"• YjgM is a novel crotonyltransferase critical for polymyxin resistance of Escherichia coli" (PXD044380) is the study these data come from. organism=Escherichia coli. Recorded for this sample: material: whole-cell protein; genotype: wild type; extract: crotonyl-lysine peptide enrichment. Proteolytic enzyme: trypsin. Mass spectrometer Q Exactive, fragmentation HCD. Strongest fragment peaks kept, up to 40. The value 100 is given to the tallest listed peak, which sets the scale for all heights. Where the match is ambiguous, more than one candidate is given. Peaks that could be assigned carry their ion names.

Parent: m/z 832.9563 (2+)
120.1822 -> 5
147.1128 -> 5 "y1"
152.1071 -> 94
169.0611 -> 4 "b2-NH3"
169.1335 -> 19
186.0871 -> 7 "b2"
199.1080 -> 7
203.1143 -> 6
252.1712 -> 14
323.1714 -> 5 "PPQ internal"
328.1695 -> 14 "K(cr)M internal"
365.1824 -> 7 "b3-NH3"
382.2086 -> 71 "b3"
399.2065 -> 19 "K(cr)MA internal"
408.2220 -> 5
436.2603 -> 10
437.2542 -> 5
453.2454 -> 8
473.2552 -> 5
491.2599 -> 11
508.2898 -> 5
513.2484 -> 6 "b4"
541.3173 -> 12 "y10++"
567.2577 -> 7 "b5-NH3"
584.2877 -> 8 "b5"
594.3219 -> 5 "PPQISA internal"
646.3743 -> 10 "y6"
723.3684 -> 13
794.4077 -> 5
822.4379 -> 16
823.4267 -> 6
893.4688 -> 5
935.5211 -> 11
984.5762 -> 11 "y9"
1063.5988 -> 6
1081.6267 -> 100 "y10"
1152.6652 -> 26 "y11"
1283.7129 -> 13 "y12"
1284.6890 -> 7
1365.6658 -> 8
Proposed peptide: GQK(cr)MAPPQISAEVLK, 99%
PTMs: crotonylation on K3; Chemical formula: C74H125N19O22S; Calculated monoisotopic mass: 1663.8967 Da; Mass error: +0.8 ppm; Backbone bonds with an ion: 7 of 14; Measured neutral mass: 1663.898 Da; Order not shown by the fragments: G1-Q2, P7-I9, S10-L14